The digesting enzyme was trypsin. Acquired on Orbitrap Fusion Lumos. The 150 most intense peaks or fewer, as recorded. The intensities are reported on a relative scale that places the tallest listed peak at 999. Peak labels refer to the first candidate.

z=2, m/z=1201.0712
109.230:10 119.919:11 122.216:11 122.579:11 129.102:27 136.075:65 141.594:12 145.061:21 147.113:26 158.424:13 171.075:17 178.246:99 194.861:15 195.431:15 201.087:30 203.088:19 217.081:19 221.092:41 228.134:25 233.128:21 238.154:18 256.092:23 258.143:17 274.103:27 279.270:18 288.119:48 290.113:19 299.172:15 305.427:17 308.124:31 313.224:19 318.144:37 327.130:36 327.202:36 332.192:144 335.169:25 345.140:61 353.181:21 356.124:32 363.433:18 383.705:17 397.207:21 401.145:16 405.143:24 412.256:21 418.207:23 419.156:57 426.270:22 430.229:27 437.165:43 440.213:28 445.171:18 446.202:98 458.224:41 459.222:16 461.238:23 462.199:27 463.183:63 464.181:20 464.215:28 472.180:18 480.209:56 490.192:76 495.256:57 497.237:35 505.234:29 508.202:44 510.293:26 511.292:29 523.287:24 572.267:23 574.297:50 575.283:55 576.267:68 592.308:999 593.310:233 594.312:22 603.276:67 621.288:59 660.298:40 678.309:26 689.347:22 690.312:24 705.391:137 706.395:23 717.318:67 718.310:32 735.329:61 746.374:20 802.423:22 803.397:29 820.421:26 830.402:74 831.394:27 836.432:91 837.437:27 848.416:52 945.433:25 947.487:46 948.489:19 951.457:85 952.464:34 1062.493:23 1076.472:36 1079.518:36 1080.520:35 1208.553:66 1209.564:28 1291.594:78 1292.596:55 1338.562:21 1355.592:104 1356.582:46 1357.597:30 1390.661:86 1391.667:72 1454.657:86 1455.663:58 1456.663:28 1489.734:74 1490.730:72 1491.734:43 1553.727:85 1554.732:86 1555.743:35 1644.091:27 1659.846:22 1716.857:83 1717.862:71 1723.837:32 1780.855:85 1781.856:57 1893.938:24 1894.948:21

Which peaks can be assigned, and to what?
147.113 -> y1 +K; 332.192 -> y3 +GQ; 495.256 -> y4 +Y; 592.308 -> y5 +P; 705.391 -> y6 +L; 836.432 -> y7 +M; 951.457 -> y8 +D; 1079.518 -> y9 +Q; 1208.553 -> y10 +E; 1355.592 -> y11 +M(ox); 1454.657 -> y12 +V; 1553.727 -> y13 +V; 1723.837 -> y15 +GI; 1780.855 -> y16 +G; 1893.938 -> y17 +L; 221.092 -> b2 +YG; 308.124 -> b3 +S; 437.165 -> b4 +E; 508.202 -> b5 +A; 621.288 -> b6 +L; 678.309 -> b7 +G; 735.329 -> b8 +G; 848.416 -> b9 +I; 947.487 -> b10 +V; 129.102 -> y1-H2O; 258.143 -> y2-NH3; 575.283 -> y5-NH3; 1062.493 -> y9-NH3; 1291.594 -> y11-CH4SO; 1338.562 -> y11-NH3; 1390.661 -> y12-CH4SO; 1489.734 -> y13-CH4SO; 1659.846 -> y15-CH4SO; 1716.857 -> y16-CH4SO; 290.113 -> b3-H2O; 419.156 -> b4-H2O; 490.192 -> b5-H2O; 603.276 -> b6-H2O; 660.298 -> b7-H2O; 717.318 -> b8-H2O; 830.402 -> b9-H2O; 480.209 -> a5; 820.421 -> a9; 145.061 -> internal GS; 201.087 -> internal EA; 217.081 -> internal SE; 228.134 -> internal LGG; 256.092 -> internal GSE-H2O; 274.103 -> internal GSE; 288.119 -> internal SEA; 299.172 -> internal ALGG; 318.144 -> internal PYG; 327.202 -> internal GGIV; 345.140 -> internal GSEA; 405.143 -> internal M(ox)EQ; 446.202 -> internal PYGQ; 136.075 -> immonium Y; 593.310 -> y5 iso1; 594.312 -> y5 iso2; 706.395 -> y6 iso1; 837.437 -> y7 iso1; 948.489 -> b10 iso1; 952.464 -> y8 iso1; 1080.520 -> y9 iso1; 1209.564 -> y10 iso1; 1292.596 -> y11-CH4SO iso1; 1391.667 -> y12-CH4SO iso1; 1455.663 -> y12 iso1; 1456.663 -> y12 iso2; 1490.730 -> y13-CH4SO iso1; 1491.734 -> y13-CH4SO iso2; 1554.732 -> y13 iso1; 1555.743 -> y13 iso2; 1717.862 -> y16-CH4SO iso1; 1781.856 -> y16 iso1; 1894.948 -> y17 iso1

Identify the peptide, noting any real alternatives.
{"YGSEALGGIVVM(ox)EQDMLPYGQK": "99%"}

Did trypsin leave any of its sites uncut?
Zero missed sites.

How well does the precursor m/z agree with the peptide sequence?
A theoretical m/z of 1201.0743 puts the error at -2.6 ppm.